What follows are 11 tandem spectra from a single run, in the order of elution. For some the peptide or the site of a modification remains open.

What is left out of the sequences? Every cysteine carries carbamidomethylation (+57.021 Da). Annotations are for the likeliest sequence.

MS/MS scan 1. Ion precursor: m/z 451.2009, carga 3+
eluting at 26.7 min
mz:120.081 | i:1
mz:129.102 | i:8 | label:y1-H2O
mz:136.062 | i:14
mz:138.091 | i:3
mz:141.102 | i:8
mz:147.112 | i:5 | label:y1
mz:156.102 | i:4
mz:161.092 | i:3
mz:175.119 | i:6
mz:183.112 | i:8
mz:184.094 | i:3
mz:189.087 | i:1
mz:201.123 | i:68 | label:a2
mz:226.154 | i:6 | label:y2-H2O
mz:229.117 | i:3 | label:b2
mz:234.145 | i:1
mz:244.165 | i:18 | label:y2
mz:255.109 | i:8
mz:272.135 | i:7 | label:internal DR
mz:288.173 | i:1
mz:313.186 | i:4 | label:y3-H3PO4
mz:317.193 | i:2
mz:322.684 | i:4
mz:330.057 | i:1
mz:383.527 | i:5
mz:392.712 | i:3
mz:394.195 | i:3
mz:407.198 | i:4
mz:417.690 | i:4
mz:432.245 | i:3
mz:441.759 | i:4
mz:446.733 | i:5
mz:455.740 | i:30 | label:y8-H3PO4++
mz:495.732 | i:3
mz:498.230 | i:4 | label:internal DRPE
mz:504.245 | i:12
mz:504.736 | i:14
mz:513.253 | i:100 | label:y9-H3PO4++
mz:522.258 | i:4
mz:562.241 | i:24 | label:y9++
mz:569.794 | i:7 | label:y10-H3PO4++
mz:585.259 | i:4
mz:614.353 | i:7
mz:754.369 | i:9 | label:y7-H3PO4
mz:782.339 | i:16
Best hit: DLDRPESQS[Phospho]PK
ID confidence: 90%
Alternatives: DLDRPES[Phospho]QSPK [5%]
These differ only in where the modification sits.
Calculated mass: 1350.5817 Da
Observed mass: 1350.581 Da

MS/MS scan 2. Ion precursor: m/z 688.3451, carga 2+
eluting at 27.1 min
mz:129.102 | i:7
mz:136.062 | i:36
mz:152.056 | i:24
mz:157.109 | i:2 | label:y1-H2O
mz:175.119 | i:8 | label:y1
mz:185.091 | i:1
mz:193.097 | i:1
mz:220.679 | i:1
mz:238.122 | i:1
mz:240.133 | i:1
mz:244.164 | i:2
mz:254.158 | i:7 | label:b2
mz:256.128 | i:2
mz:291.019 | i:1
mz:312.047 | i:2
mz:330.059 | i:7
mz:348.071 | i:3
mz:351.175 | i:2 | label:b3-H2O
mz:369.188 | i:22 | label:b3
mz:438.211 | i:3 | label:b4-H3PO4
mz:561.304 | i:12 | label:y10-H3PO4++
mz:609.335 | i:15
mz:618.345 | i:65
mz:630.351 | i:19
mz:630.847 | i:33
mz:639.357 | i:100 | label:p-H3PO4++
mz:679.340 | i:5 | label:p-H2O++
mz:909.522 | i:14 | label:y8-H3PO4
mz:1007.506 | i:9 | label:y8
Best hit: RPDS[Phospho]PTRPTLR
ID confidence: 90%
Calculated mass: 1374.6769 Da
Observed mass: 1374.676 Da

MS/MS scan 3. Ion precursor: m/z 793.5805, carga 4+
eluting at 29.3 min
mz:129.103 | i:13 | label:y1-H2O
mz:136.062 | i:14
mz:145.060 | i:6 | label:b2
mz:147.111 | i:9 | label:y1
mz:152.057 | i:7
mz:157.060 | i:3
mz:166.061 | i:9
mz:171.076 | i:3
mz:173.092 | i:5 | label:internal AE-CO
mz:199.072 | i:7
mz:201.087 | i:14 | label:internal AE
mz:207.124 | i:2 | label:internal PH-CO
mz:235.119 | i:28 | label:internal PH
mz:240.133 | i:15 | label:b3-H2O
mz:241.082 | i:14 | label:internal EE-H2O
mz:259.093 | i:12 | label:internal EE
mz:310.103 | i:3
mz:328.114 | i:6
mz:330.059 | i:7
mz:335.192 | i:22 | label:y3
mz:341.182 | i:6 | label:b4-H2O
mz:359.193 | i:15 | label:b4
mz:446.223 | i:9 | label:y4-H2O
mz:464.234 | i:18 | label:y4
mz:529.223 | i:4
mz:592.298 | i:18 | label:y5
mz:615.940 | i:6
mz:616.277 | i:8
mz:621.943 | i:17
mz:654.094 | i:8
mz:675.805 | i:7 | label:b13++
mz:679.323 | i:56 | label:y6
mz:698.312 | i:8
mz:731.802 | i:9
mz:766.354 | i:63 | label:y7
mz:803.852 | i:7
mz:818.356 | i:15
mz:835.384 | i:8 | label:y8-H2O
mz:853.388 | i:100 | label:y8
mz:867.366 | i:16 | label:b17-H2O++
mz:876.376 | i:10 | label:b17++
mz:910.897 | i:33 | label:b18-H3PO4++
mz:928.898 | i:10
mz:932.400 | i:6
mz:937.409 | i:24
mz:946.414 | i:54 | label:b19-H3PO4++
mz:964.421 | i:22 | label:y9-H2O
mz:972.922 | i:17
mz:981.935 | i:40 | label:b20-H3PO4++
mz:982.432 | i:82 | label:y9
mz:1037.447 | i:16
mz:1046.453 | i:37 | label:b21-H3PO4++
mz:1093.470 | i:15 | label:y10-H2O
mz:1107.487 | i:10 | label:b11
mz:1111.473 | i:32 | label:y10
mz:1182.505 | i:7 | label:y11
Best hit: GSLTPHPAACDKDGQTDS[Phospho]AAEESSSQETSK
ID confidence: 55%
Alternatives: GSLTPHPAACDKDGQT[Phospho]DSAAEESSSQETSK [40%]
These differ only in where the modification sits.
Observed mass: 3170.293 Da

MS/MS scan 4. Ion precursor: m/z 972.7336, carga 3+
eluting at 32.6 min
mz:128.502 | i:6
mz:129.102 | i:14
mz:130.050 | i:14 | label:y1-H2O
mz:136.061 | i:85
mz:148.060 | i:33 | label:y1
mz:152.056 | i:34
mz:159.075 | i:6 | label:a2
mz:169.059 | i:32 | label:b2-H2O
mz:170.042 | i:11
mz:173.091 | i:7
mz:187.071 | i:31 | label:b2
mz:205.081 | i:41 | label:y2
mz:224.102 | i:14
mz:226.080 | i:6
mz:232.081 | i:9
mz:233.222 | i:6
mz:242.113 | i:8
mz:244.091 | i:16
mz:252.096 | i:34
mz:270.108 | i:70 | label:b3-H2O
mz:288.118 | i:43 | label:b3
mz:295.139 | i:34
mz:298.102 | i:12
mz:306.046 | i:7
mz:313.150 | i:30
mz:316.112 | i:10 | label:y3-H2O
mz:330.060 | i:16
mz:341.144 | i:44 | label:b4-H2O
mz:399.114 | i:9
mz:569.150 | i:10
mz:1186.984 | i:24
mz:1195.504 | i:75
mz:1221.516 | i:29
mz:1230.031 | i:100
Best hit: EGTAPSENGETKAEEAQKTES[Phospho]VDNEGE
ID confidence: 25%
Alternatives: EGTAPSENGETKAEEAQKT[Phospho]ESVDNEGE [10%]; EGTAPS[Phospho]ENGETKAEEAQKTESVDNEGE [10%]; EGTAPSENGET[Phospho]KAEEAQKTESVDNEGE [10%]
These differ only in where the modification sits.
Observed mass: 2915.179 Da

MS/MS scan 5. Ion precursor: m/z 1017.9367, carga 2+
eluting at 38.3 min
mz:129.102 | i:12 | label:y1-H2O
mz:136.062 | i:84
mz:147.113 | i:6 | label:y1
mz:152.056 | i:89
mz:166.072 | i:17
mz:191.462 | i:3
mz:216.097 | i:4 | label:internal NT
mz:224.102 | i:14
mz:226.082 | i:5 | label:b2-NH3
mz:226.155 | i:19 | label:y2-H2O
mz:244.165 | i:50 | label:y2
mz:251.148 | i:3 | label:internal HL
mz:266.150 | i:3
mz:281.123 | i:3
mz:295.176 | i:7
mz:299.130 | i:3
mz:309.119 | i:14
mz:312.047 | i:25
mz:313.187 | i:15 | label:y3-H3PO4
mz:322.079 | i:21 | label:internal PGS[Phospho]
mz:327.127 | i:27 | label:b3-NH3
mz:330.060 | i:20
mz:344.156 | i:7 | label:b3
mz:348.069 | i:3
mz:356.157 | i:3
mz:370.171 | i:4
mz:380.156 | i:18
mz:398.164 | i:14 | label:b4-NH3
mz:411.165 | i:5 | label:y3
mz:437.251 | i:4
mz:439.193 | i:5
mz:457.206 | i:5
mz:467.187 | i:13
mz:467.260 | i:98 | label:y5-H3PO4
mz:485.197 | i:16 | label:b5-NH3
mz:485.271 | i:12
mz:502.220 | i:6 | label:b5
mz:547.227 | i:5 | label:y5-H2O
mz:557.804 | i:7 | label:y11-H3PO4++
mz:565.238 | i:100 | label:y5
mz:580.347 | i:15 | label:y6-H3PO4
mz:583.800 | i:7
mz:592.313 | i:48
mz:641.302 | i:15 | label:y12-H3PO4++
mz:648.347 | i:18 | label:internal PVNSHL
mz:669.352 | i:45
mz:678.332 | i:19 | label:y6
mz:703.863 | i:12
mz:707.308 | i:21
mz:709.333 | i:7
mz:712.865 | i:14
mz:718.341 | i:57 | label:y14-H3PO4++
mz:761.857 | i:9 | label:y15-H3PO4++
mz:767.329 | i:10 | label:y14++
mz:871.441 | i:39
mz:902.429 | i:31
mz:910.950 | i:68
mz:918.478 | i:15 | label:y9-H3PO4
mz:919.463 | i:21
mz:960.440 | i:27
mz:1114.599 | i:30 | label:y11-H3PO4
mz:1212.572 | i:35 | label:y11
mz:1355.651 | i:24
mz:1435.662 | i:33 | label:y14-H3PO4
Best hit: QNTASPGS[Phospho]PVNSHLPGS[Phospho]PK
ID confidence: 99%
Calculated mass: 2033.8609 Da
Observed mass: 2033.859 Da

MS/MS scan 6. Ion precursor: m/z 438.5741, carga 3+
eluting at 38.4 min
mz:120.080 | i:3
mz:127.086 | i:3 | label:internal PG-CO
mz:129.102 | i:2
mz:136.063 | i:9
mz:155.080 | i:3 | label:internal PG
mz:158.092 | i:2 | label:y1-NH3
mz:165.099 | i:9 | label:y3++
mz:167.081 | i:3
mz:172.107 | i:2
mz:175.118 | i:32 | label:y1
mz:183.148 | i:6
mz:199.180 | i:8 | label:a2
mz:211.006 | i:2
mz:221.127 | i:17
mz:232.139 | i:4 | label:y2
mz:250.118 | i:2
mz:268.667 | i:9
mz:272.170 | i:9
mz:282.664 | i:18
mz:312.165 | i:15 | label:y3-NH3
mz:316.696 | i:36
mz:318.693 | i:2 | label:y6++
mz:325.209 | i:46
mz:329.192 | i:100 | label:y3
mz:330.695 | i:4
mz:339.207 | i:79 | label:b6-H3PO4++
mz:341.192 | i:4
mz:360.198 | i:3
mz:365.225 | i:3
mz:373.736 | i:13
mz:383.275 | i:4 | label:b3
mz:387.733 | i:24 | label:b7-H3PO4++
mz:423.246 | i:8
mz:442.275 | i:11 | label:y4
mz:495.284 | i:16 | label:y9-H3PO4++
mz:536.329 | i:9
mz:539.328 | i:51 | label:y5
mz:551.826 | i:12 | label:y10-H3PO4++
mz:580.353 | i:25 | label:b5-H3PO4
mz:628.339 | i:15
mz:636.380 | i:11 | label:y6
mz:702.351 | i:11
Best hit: LLRQS[Phospho]PPLPGR
ID confidence: 99%
Calculated mass: 1312.7017 Da
Observed mass: 1312.700 Da

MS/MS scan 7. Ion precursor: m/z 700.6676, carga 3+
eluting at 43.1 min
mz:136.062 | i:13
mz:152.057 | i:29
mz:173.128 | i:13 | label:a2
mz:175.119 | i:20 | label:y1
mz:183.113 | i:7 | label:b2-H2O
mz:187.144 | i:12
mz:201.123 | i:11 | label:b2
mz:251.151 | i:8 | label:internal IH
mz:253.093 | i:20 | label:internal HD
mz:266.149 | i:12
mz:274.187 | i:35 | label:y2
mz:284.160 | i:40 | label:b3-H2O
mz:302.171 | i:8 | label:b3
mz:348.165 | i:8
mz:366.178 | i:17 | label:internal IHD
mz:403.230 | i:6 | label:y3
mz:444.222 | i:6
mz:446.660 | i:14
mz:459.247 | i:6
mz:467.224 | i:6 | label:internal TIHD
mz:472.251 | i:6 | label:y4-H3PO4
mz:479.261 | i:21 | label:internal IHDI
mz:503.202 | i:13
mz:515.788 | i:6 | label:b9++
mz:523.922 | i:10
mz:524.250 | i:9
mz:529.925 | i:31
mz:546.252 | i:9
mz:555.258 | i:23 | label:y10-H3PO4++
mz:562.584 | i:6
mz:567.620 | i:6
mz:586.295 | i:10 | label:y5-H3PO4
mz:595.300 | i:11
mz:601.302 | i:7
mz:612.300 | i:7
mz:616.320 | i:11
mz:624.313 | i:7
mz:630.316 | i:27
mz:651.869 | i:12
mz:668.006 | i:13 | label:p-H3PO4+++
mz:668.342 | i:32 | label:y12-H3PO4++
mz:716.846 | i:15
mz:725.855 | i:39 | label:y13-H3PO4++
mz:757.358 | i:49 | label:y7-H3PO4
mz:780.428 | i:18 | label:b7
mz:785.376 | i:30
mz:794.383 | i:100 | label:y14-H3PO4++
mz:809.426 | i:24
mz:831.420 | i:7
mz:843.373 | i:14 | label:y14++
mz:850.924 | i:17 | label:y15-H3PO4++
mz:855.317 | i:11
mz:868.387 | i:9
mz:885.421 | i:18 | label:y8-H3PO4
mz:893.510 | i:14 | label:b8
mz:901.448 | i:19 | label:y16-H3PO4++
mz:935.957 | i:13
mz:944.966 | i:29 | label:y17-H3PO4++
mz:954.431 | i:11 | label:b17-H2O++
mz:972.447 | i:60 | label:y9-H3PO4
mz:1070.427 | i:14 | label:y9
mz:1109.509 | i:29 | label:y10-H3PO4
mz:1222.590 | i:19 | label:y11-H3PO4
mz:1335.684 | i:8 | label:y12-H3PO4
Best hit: ISTIHDILHSQGNNS[Phospho]EVR
ID confidence: 99%
Calculated mass: 2098.9797 Da
Observed mass: 2098.981 Da

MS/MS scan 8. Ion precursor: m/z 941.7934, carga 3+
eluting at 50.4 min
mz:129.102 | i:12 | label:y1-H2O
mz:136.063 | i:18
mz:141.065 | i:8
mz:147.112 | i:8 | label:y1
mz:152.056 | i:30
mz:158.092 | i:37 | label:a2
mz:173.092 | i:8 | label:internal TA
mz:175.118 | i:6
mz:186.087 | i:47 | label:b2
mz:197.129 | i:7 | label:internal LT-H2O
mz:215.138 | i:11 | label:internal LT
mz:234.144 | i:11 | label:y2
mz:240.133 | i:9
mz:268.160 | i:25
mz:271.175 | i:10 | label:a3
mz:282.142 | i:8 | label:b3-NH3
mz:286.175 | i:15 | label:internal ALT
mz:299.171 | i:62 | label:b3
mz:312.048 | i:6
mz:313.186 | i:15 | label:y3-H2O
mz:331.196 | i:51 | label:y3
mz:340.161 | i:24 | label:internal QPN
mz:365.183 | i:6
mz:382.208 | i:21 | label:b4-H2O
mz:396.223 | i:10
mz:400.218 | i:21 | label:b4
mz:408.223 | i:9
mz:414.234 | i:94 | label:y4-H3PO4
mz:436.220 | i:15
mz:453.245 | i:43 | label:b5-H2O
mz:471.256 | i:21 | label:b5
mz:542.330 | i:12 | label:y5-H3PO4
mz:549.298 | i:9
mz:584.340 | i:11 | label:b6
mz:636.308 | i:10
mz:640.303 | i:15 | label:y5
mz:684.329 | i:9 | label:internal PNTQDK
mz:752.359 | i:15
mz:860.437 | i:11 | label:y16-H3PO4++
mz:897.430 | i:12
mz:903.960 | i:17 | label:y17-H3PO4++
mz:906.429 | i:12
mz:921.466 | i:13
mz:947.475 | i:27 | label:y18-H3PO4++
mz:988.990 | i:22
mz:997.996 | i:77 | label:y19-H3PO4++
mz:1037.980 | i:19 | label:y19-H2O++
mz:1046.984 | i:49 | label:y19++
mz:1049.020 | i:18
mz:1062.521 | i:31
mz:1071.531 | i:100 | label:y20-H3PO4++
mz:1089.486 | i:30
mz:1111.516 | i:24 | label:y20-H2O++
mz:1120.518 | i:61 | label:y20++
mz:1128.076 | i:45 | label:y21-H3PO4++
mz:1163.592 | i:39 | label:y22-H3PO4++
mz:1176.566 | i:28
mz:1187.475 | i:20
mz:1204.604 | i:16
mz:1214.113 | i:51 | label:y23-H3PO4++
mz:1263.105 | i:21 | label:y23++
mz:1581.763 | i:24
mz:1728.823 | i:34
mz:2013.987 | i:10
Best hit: NALTALFTSSGRPPSQPNTQDKT[Phospho]PSK
ID confidence: 98%
Calculated mass: 2822.3600 Da
Observed mass: 2822.358 Da

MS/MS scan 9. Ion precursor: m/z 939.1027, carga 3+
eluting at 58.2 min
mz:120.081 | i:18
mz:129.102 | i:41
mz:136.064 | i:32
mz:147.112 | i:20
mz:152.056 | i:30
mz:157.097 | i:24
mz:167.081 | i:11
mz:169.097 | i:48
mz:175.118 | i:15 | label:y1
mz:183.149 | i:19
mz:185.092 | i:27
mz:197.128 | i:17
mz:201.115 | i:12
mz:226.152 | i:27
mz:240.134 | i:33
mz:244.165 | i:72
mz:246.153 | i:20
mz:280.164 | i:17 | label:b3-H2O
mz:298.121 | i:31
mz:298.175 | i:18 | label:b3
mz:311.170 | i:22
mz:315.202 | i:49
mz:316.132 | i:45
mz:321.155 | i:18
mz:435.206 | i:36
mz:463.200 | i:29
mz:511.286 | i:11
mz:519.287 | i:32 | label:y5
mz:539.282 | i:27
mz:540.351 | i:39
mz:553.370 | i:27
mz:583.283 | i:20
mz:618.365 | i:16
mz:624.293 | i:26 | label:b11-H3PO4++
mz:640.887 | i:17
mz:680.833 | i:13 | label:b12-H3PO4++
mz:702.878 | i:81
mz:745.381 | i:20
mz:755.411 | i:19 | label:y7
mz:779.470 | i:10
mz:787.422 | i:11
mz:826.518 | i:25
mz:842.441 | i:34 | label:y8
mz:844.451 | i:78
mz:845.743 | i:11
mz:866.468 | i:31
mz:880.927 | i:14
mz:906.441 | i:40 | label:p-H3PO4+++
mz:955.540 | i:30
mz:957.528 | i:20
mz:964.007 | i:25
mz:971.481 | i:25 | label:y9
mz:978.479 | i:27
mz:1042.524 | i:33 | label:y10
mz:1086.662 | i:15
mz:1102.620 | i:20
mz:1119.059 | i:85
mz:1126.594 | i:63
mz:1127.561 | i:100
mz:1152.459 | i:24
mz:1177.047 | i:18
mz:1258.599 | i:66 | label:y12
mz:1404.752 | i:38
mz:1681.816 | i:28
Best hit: VTPTKES[Phospho]YTEEIVSEAESHVSGISR
ID confidence: 30%
Alternatives: VT[Phospho]PTKESYTEEIVSEAESHVSGISR [25%]; VTPTKESYT[Phospho]EEIVSEAESHVSGISR [20%]; VTPT[Phospho]KESYTEEIVSEAESHVSGISR [10%]
These differ only in where the modification sits.
Observed mass: 2814.286 Da

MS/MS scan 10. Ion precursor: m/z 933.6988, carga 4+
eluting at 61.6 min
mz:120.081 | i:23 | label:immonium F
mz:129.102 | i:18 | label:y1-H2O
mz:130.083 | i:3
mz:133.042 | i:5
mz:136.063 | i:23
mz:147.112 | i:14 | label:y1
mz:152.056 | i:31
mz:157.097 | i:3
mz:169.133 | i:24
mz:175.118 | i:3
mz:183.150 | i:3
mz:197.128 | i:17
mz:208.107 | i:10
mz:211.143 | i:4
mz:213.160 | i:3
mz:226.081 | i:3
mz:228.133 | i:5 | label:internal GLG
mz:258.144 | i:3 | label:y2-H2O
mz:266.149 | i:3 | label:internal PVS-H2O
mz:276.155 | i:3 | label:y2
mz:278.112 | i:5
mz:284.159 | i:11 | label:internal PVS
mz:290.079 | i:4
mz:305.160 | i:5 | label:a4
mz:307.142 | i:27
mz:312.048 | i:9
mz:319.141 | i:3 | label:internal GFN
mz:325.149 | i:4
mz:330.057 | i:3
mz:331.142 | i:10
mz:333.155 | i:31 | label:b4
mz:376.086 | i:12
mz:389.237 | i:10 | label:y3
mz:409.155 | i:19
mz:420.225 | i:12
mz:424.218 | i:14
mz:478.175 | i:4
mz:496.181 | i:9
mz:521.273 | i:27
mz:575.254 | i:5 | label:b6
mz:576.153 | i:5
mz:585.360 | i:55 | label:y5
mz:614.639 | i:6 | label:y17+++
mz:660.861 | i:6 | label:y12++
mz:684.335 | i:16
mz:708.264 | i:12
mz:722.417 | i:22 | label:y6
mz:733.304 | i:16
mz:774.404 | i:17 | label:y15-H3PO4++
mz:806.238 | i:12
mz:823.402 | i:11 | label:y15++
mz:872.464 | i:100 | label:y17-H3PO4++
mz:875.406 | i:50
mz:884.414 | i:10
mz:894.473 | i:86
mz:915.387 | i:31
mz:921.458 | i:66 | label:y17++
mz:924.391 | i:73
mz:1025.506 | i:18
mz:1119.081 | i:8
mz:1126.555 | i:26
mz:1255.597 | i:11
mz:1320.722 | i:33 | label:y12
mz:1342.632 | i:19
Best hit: GAGFNQNNGAGSENFGLGVVPVSAS[Phospho]PSSVEVHPVLEK
ID confidence: 65%
Alternatives: GAGFNQNNGAGSENFGLGVVPVS[Phospho]ASPSSVEVHPVLEK [25%]
These differ only in where the modification sits.
Observed mass: 3730.766 Da

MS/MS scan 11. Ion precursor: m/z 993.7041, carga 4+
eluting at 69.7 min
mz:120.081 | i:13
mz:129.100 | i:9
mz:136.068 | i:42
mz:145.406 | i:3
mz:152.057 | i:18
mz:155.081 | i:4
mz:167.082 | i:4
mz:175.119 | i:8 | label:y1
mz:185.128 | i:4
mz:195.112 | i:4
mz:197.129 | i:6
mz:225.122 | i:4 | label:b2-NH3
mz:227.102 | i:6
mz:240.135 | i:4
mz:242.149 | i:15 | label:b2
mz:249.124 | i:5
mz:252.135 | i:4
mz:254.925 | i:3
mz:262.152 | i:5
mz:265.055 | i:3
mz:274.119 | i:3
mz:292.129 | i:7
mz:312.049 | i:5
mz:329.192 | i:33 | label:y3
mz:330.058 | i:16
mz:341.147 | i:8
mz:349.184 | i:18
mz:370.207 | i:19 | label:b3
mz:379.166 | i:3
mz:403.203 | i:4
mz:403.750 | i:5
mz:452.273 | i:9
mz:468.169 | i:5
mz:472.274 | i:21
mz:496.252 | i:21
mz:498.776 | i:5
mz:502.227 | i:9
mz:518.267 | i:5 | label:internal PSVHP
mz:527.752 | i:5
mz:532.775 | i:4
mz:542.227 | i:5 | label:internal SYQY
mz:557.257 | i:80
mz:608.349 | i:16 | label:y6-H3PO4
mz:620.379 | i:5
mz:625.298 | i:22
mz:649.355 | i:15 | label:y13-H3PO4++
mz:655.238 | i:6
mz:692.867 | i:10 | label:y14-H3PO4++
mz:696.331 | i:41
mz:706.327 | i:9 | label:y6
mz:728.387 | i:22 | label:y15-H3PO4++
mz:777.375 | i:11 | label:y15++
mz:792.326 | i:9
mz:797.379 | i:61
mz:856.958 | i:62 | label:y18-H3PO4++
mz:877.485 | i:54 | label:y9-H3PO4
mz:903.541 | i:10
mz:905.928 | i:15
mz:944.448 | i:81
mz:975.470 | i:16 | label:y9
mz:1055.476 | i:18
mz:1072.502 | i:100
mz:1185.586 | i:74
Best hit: QIQPS[Phospho]PPWSYDQSYQYLGSIASPSVHPATPIS[Phospho]PGR
ID confidence: 70%
Alternatives: QIQPSPPWS[Phospho]YDQSYQYLGSIASPSVHPATPIS[Phospho]PGR [10%]; QIQPSPPWSYDQS[Phospho]YQYLGSIASPSVHPATPIS[Phospho]PGR [10%]
These differ only in where the modification sits.
Observed mass: 3970.787 Da

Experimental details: Sample species: Homo sapiens. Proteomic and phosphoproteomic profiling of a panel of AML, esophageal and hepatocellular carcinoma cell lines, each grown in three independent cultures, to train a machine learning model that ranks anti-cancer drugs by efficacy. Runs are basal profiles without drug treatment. Digestion was done with trypsin. Tandem mass spectra were obtained on Q Exactive Plus.